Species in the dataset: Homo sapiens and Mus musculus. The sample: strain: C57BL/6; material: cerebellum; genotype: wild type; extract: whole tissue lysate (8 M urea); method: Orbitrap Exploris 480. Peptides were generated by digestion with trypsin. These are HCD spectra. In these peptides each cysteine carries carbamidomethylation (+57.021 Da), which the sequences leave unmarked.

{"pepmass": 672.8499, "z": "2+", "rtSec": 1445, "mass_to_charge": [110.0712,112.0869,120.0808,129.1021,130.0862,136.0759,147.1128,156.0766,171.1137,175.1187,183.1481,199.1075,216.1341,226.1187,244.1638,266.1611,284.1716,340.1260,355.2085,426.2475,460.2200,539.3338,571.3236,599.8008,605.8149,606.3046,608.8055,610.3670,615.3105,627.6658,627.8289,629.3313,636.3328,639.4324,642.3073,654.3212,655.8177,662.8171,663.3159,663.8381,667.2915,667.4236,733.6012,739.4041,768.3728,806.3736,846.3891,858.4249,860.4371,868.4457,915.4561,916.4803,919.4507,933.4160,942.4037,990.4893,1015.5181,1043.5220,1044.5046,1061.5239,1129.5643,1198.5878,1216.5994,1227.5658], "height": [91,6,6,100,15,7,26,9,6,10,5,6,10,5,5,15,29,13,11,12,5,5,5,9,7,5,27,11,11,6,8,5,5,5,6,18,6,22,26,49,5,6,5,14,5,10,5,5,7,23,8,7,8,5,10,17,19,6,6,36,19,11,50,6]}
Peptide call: KSNFEEALAAHK
Estimated probability: 0.99
PTMs: none | Formula: C59H93N17O19 | Monoisotopic mass: 1343.6834 Da | Mass error: +1.4 ppm | Explained intensity: 70% | Backbone bonds with an ion: 11 of 11 | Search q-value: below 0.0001 | Neutral mass: 1343.685 Da | Residues whose order the peaks leave open: none
Matched peaks: 147.1128 = y1, 284.1716 = y2, 355.2085 = y3, 426.2475 = y4, 539.3338 = y5, 610.3670 = y6, 739.4041 = y7, 868.4457 = y8, 1015.5181 = y9, 1129.5643 = y10, 1216.5994 = y11, 608.8055 = y11^2, 216.1341 = b2, 806.3736 = b7, 919.4507 = b8, 990.4893 = b9, 1061.5239 = b10, 1198.5878 = b11, 599.8008 = b11^2, 129.1021 = y1-H2O, 130.0862 = y1-NH3, 266.1611 = y2-H2O, 199.1075 = b2-NH3, 460.2200 = b4-NH3, 1043.5220 = b10-H2O, 1044.5046 = b10-NH3, 663.8381 = p-H2O^2, 110.0712 = immonium H, 120.0808 = immonium F